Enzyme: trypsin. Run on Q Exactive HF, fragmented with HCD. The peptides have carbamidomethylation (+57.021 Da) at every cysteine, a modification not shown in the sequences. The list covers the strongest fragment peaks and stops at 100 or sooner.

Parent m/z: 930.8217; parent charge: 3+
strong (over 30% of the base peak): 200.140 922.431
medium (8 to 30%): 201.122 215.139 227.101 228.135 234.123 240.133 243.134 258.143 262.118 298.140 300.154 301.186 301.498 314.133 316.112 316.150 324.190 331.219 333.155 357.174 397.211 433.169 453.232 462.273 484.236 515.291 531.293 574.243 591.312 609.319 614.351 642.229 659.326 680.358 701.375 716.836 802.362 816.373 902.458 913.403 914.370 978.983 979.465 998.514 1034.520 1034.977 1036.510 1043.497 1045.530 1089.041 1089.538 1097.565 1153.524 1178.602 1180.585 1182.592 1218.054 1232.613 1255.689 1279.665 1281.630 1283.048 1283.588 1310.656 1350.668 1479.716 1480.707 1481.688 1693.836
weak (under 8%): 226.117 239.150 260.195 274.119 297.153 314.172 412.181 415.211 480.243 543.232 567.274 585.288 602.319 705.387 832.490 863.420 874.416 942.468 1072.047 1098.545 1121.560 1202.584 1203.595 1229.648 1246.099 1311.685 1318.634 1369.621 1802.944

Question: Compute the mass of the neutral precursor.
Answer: 2789.443 Da, which is the difference m/z − 1.00728 multiplied by 3.

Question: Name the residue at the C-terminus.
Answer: Lysine, written K.

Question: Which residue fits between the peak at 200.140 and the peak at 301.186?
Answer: Gap of 101.046 observed, consistent with residue mass 101.048 for threonine (T).

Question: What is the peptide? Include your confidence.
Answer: AKTVDVSPEAVTIEATGSSDKLEAMLK
Conf.: confident, 99%

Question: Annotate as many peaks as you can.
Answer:
200.140 b2
258.143 b5++
260.195 y2
298.140 int PEA
300.154 int EAV
301.186 b3
314.133 int SPE
314.172 int VDV
316.150 int TVD
462.273 y4
515.291 b5
591.312 y5
614.351 b6
701.375 b7
832.490 y7
998.514 b10
1036.510 y20-H2O++
1045.530 y20++
1089.041 y21++
1089.538 y21++ isotope
1097.565 b11
1121.560 y10
1178.602 y11
1279.665 y12
1311.685 b13
1350.668 y13
1479.716 y14
1480.707 y14 isotope
1693.836 y16

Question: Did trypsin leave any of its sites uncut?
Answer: The chain stayed uncut after K2 and K21, which makes 2.

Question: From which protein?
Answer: Acetolactate synthase small subunit (ilvN, A0ABY6ICI3), residues 111 to 137.

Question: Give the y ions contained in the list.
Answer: y2, y4, y5, y7, y10, y11, y12, y13, y14, y16, y20 and y21.

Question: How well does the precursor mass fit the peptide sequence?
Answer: Since the calculated m/z is 930.8196, the error works out to +2.3 ppm.